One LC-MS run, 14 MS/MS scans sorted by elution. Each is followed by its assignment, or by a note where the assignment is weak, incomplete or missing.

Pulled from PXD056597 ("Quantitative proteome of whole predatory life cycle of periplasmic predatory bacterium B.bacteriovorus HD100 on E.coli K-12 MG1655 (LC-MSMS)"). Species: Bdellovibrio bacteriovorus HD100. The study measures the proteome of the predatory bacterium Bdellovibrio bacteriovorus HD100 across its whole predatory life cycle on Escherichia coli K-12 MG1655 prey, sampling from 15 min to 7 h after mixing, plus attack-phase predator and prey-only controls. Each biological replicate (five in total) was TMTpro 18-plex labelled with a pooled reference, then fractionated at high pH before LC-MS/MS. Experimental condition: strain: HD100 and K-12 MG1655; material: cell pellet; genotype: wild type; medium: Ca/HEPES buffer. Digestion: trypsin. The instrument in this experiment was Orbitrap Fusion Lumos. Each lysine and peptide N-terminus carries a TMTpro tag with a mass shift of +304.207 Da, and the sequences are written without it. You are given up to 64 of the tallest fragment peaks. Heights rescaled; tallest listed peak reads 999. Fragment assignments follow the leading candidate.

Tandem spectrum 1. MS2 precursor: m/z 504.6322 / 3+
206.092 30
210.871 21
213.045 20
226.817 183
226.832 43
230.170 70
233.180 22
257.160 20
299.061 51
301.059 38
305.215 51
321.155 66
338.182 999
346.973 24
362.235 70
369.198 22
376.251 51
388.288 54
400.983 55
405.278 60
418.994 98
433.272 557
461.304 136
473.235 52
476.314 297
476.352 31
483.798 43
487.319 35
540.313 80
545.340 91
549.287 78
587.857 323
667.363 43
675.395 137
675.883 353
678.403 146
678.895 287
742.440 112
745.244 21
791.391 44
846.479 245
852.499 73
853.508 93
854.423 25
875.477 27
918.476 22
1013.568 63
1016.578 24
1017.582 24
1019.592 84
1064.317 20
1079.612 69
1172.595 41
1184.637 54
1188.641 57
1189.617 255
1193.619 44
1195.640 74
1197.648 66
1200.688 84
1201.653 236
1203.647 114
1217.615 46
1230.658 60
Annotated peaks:
305.22 → cleaved tag
321.16 → y2-NH3
338.18 → y2
362.24 → b1
405.28 → a2
433.27 → b2
540.31 → y6++
587.86 → b6++
742.44 → int(PPKD)
1079.61 → y6
Likeliest peptide: GAPPKDYR (prob. 0.75)

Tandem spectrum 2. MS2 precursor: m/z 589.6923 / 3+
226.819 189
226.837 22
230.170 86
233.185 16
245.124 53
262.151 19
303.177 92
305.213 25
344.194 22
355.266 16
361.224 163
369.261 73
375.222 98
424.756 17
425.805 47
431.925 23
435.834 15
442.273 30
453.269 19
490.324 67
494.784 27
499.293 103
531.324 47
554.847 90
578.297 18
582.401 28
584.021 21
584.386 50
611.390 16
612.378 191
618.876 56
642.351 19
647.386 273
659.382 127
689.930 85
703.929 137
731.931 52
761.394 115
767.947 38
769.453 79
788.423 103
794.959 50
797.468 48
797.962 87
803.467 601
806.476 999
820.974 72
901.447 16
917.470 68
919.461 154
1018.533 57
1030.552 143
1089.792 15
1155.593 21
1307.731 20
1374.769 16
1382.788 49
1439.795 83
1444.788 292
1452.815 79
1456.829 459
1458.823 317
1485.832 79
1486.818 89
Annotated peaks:
245.12 → y2-NH3
262.15 → y2
305.21 → cleaved tag
344.19 → y3-NH3
369.26 → b1++
425.81 → b2++
490.32 → b3++
531.32 → y5
554.85 → b4++
584.02 → precursor-NH3+++
618.88 → b5++
642.35 → y6-NH3
647.39 → b6++
659.38 → y6
703.93 → b7++
788.42 → y7
917.47 → y8
1030.55 → y9
Likeliest peptide: KLEEQGLVSR (prob. 0.99)
Modifications: only the fixed ones | Protein match: Transcriptional regulator (Bd1425, Q6MN38) | Residues: 63-72 | Order not fixed by the main ion series: S9-R10
Likely co-fragmented peptide: HGIHVGTPVFDGAR, charge 3, m/z 589.66; its peaks: y3 303.18, b2 499.29, b3 612.38, y7 761.39, y9 919.46, y10 1018.53, y11 1155.59

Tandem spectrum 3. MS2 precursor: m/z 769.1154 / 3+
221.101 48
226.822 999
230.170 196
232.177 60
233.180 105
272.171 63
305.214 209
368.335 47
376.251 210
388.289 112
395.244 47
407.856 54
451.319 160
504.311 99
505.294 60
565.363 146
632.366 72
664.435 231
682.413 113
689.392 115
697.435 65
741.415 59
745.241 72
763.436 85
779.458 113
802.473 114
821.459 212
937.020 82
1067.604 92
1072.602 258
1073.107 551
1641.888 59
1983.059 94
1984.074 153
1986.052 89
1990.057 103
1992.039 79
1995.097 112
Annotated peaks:
305.21 → cleaved tag
376.25 → b1
451.32 → y1
504.31 → b2
565.36 → y2
632.37 → b3
664.44 → y3
682.41 → b7++
689.39 → b4
763.44 → precursor-NH3+++
779.46 → y4
802.47 → b5
821.46 → b9++
Likeliest peptide: AQQGIKEYDVNK (prob. 0.99)
Modifications: only the fixed ones | Protein match: nitrite reductase (cytochrome; ammonia-forming) (nrfA, Q6MJF3) | Residues: 219-230 | Order not fixed by the main ion series: K6-E7

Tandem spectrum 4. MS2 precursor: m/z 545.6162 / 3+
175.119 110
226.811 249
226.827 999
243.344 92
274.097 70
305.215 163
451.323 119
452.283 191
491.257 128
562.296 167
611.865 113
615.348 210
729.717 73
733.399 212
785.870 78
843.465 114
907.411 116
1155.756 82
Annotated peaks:
175.12 → y1
305.22 → cleaved tag
452.28 → b1
491.26 → y4
562.30 → y5
615.35 → b2
843.47 → b4
907.41 → y8
Likeliest peptide: FYLDTEASQTR (prob. 0.99)
Modifications: only the fixed ones | Protein match: histidine kinase (Bd1571, Q6MMQ5) | Residues: 836-846 | Order not fixed by the main ion series: T5-E6, S8-T10

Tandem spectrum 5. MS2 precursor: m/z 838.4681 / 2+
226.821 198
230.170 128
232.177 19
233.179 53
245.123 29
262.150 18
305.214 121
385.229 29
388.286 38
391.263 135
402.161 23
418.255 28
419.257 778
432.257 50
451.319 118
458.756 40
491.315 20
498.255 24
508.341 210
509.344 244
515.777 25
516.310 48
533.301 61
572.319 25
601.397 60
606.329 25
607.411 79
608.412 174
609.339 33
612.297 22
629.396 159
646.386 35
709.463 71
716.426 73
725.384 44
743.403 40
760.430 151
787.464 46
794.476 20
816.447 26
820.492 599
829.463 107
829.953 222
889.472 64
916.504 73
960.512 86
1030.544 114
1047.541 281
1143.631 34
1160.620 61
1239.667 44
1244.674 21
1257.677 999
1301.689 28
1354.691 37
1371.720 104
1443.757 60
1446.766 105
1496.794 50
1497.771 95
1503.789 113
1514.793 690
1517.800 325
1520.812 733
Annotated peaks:
245.12 → y2-NH3
262.15 → y2
305.21 → cleaved tag
391.26 → a1
402.16 → int(SAEN)
419.26 → b1
432.26 → y4
498.26 → int(PISAE)
516.31 → b2
533.30 → y5
601.40 → a3
612.30 → int(PISAEN)
629.40 → b3
646.39 → y6
716.43 → b4
743.40 → y7-NH3
760.43 → y7
787.46 → b5
829.46 → precursor-H2O++
829.95 → precursor-NH3++
889.47 → y8
916.50 → b6
960.51 → y9
1030.54 → b7
1047.54 → y10
1143.63 → b8
1160.62 → y11
1239.67 → y12-H2O
1244.67 → b9
1257.68 → y12
1301.69 → b10
Likeliest peptide: NPISAENITGLSR (prob. 0.99)
Modifications: only the fixed ones | Protein match: Adenylosuccinate lyase (purB, Q6MLQ8) | Residues: 261-273 | Order not fixed by the main ion series: S12-R13

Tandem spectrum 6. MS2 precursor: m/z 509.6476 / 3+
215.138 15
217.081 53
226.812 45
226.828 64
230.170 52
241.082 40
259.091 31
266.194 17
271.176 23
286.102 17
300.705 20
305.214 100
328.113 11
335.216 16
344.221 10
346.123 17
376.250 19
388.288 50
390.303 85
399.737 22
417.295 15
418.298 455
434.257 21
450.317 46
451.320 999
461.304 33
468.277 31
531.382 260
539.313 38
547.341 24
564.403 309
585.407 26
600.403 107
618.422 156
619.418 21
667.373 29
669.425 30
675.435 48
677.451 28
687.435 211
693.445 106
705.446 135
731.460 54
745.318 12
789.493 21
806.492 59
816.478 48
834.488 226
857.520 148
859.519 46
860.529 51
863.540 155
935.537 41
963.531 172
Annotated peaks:
217.08 → int(SE)
241.08 → int(EE-H2O)
259.09 → int(EE)
305.21 → cleaved tag
328.11 → int(SEE-H2O)
346.12 → int(SEE)
390.30 → a1
418.30 → b1
451.32 → y1
531.38 → b2
564.40 → y2
600.40 → b3-H2O
675.44 → y3-H2O
677.45 → a4
687.44 → b4-H2O
693.45 → y3
705.45 → b4
806.49 → a5
816.48 → b5-H2O
834.49 → b5
935.54 → a6
963.53 → b6
Likeliest peptide: IISSEEIK (prob. 0.99)
Modifications: only the fixed ones | Protein match: DNA gyrase subunit B (gyrB, Q6MRR8) | Residues: 465-472 | Order not fixed by the main ion series: none

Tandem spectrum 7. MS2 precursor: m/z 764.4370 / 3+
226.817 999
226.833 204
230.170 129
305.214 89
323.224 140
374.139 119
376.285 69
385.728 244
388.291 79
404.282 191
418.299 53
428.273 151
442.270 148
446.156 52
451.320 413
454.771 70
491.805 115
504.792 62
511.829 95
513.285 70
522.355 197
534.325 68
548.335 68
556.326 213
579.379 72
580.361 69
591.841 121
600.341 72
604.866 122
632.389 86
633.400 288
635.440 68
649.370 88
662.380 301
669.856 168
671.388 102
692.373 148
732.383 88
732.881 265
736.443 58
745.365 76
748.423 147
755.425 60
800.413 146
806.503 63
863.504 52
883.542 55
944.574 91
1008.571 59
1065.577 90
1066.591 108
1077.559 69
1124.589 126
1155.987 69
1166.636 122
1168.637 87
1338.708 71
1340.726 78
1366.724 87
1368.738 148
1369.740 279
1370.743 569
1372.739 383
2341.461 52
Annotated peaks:
305.21 → cleaved tag
385.73 → b5++
442.27 → b6++
451.32 → y1
491.81 → b7++
504.79 → y6++
522.36 → y2
556.33 → b8++
591.84 → b9++
600.34 → b3
635.44 → y3
755.43 → b12++
883.54 → b6
944.57 → y6-CH4SO
1008.57 → y6
Likeliest peptide: ASHLGLVEATPEM[Oxidation]IAK (prob. 0.99)
Modifications: oxidation on M13 | Protein match: EcxA zinc-binding domain-containing protein (Bd3137, Q6MIL8) | Residues: 1057-1072 | Order not fixed by the main ion series: A1-H3, L4-G5, P11-E12

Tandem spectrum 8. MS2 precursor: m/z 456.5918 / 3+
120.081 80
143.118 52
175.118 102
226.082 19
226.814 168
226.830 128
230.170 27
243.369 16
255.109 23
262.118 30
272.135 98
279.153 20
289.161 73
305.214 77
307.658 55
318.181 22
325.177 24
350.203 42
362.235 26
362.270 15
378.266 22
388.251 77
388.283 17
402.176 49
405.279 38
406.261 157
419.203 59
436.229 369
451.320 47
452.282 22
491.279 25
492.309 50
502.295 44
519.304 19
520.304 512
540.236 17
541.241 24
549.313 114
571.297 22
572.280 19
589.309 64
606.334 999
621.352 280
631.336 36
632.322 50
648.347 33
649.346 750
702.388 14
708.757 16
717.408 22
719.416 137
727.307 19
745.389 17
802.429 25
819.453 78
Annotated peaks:
120.08 → F immonium
175.12 → y1
262.12 → int(FN)
272.14 → y2-NH3
289.16 → y2
305.21 → cleaved tag
318.18 → int(GLF)
378.27 → a1
406.26 → b1
419.20 → y3-NH3
436.23 → y3
492.31 → a2
502.30 → b2-H2O
520.30 → b2
549.31 → y4
589.31 → y5-NH3
606.33 → y5
621.35 → a3
631.34 → b3-H2O
632.32 → b3-NH3
649.35 → b3
702.39 → y6-NH3
719.42 → y6
802.43 → b5-NH3
819.45 → b5
Likeliest peptide: TNELGLFNR (prob. 0.65); alternatively TNELGIFNR (prob. 0.35)
Mass alone cannot separate the I and L versions.

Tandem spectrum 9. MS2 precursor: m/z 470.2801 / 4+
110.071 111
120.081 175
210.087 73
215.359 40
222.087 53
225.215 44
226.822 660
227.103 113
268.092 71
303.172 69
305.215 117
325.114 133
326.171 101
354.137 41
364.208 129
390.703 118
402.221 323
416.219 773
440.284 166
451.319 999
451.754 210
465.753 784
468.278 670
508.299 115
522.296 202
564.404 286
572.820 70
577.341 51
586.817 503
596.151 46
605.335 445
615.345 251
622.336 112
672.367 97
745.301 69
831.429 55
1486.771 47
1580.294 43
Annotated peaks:
110.07 → H immonium
227.10 → int(PE)
303.17 → b2++
305.22 → cleaved tag
326.17 → int(PEV)
416.22 → b4++
440.28 → a1
451.32 → y1
465.75 → b5++
468.28 → b1
522.30 → b6++
564.40 → y2
577.34 → a2
586.82 → b7++
605.34 → b2
622.34 → b8++
831.43 → b4
Likeliest peptide: YHPEVIEAALK (prob. 0.99)
Modifications: only the fixed ones | Protein match: Penicillin-binding protein (Bd2460, Q6MKD9) | Residues: 632-642 | Order not fixed by the main ion series: P3-E4

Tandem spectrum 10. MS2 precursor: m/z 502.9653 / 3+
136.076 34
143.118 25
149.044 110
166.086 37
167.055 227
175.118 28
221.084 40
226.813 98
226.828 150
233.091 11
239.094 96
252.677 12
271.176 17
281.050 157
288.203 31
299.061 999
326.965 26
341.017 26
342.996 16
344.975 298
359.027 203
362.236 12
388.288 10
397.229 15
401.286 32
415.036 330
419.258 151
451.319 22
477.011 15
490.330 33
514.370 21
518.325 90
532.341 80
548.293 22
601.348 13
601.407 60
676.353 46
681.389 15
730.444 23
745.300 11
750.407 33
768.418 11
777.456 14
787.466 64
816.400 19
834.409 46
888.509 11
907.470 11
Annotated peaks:
175.12 → y1
271.18 → y2-NH3
288.20 → y2
362.24 → b1
401.29 → y3
419.26 → b2
514.37 → y4
532.34 → b3
601.41 → y5
730.44 → y6
787.47 → y7
888.51 → y8
Likeliest peptide: GGISTGESILLR (prob. 0.90)
Modifications: only the fixed ones | Protein match: Chorismate synthase (aroC, Q6MHP7) | Residues: 280-291 | Order not fixed by the main ion series: none

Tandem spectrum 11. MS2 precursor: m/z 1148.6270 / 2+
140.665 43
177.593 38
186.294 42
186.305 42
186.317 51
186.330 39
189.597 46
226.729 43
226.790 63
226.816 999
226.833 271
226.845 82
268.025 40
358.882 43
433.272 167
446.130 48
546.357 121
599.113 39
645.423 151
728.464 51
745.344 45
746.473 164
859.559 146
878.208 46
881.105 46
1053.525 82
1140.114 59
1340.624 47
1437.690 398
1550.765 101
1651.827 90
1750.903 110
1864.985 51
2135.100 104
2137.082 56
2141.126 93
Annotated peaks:
433.27 → b1
546.36 → b2
645.42 → b3
728.46 → b4-H2O
746.47 → b4
859.56 → b5
1053.53 → y9
1140.11 → precursor-NH3++
1340.62 → y12
1437.69 → y13
1550.77 → y14
1651.83 → y15
1750.90 → y16
Likeliest peptide: QIVTLPTGETVTYNAQTR (prob. 0.90)
Modifications: only the fixed ones | Protein match: Uncharacterized protein (Bd2443, Q6MKF1) | Residues: 359-376 | Order not fixed by the main ion series: T7-E9, T10-R18

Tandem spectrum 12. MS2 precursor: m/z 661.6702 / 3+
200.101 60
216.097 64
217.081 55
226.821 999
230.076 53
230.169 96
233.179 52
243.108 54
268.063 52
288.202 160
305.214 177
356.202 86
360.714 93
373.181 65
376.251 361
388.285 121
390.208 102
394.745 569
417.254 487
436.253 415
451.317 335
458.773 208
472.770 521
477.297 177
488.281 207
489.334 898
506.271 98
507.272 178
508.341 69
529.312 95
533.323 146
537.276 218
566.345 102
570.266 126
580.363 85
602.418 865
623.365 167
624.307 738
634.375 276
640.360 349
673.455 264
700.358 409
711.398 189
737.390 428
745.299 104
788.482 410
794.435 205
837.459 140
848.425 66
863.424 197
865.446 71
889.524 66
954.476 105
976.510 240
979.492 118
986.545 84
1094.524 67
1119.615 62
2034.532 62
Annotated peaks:
305.21 → cleaved tag
376.25 → b1
477.30 → b2
506.27 → y4-CH4SO
570.27 → y4
640.36 → b3
711.40 → b4
837.46 → y7-CH4SO
954.48 → b6
Likeliest peptide: ATYAQDQFAITFM[Oxidation]R (prob. 0.90)
Modifications: oxidation on M13 | Protein match: Uncharacterized protein (Bd3702, Q6MH56) | Residues: 443-456 | Order not fixed by the main ion series: Q5-D6, Q7-I10, T11-R14
Likely co-fragmented peptide: ALLADTDNQLSFTNR, charge 3, m/z 661.69; its peaks: y3 390.21, b2 489.33, y4 537.28, b3 602.42, y5 624.31, b4 673.46, y6 737.39, b5 788.48, y7 865.45, b6 889.52, y8 979.49, y9 1094.52

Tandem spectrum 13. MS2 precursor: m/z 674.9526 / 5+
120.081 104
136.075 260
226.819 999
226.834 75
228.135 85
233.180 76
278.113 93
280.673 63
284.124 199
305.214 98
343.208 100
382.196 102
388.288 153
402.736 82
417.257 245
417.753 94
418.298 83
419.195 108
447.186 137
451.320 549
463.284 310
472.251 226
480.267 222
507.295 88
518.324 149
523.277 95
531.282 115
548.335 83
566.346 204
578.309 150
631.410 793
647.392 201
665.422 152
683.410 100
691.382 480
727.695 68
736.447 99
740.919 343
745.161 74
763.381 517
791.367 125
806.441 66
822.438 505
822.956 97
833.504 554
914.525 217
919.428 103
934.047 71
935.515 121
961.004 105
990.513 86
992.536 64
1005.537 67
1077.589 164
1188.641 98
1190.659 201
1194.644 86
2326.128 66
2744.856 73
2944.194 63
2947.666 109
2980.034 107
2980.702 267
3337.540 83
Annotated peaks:
120.08 → F immonium
136.08 → Y immonium
284.12 → int(PAD)
305.21 → cleaved tag
343.21 → y3
382.20 → y7++
463.28 → b2
480.27 → y4
683.41 → b7++
691.38 → b4
740.92 → b8++
763.38 → y7
961.00 → b11++
990.51 → y9
Likeliest peptide: TGPMIEKDYYNFEALNIPADHPAR (prob. 0.90)
Modifications: only the fixed ones | Protein match: Phenylalanine--tRNA ligase alpha subunit (pheS, Q6MMJ2) | Residues: 131-154 | Order not fixed by the main ion series: T1-G2, P3-M4, I5-K7, Y9-N11, F12-L15, N16-I17, P18-D20, P22-R24
Likely co-fragmented peptide: GGVIPGEYIPAVDK, charge 3, m/z 675.06; its peaks: y1 451.32, b3 518.32, y2 566.35, b4 631.41, y4 736.45, y5 833.50, b7 914.53, b8 1077.59

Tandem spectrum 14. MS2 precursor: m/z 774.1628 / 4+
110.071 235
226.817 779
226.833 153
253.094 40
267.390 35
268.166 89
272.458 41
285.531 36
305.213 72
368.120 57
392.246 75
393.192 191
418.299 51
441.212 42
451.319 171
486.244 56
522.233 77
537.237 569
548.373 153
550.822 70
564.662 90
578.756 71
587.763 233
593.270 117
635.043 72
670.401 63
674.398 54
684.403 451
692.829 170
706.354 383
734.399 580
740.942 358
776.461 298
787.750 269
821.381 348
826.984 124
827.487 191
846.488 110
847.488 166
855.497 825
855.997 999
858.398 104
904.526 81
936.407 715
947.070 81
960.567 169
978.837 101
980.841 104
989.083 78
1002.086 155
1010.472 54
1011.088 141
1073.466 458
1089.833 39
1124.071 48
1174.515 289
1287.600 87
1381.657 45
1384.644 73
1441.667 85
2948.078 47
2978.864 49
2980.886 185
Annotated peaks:
110.07 → H immonium
253.09 → int(HD)
268.17 → int(PAV)
305.21 → cleaved tag
368.12 → int(HDD)
392.25 → b1
393.19 → y3
522.23 → y4
537.24 → y9++
550.82 → b7++
578.76 → y10-H2O++
587.76 → y10++
593.27 → y5
684.40 → b10++
692.83 → y12++
706.35 → y6
734.40 → b4
740.94 → b11++
776.46 → b12++
821.38 → y7
826.98 → b13++
827.49 → b13++ isotope
846.49 → b14-H2O++
847.49 → b5
855.50 → b14++
856.00 → b14++ isotope
936.41 → y8
960.57 → b16++
1002.09 → b17-H2O++
1011.09 → b17++
1073.47 → y9
1124.07 → y21++
1174.52 → y10
1287.60 → y11
1384.64 → y12
1441.67 → y13
Likeliest peptide: SLNDIPRPAVIATGPLTHDDLAESMR (prob. 0.99)
Modifications: only the fixed ones | Protein match: Methylenetetrahydrofolate--tRNA-(uracil-5-)-methyltransferase TrmFO (trmFO, Q6MHW5) | Residues: 129-154 | Order not fixed by the main ion series: L2-D4, P6-R7, P8-V10, S24-R26